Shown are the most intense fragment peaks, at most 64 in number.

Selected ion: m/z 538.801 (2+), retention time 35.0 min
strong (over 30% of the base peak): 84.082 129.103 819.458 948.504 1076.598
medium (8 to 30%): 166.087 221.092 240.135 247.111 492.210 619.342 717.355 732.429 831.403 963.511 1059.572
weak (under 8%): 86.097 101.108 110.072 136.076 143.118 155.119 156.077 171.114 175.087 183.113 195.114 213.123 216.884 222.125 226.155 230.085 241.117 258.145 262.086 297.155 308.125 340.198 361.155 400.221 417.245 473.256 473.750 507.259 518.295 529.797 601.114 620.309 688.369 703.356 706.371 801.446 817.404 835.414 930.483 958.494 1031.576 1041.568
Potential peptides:
#1 KESLTTREI - 0.99
Mods: none | Bond coverage: 7 of 8 | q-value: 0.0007 | Protein match: Neuroepithelial cell-transforming gene 1 protein (NET1, Q7Z628) | Protein's organism: Homo sapiens | Observed mass: 1075.587 Da | Residues whose order the peaks leave open: R7-E8
Interpreted peaks: prec (1076.598), y7 (819.458), y8 (948.504), K-NH3 immonium (84.082), y5 (619.342), b2-H2O (240.135), y6 (732.429), y8-H2O (930.483), prec-H2O++ (529.797), L/I immonium (86.097), b2 (258.145), a1 (101.108), y4 (518.295), y7-H2O (801.446), b2-NH3 (241.117), b8++ (473.256), y3-NH3 (400.221), y3 (417.245)

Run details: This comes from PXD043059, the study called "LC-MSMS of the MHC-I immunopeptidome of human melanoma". The sample analysed here came from Homo sapiens. Conditions of this sample: extract: MHC class I immunoprecipitated peptides. These are peptides measured without any protease digest. MS/MS acquired on orbitrap.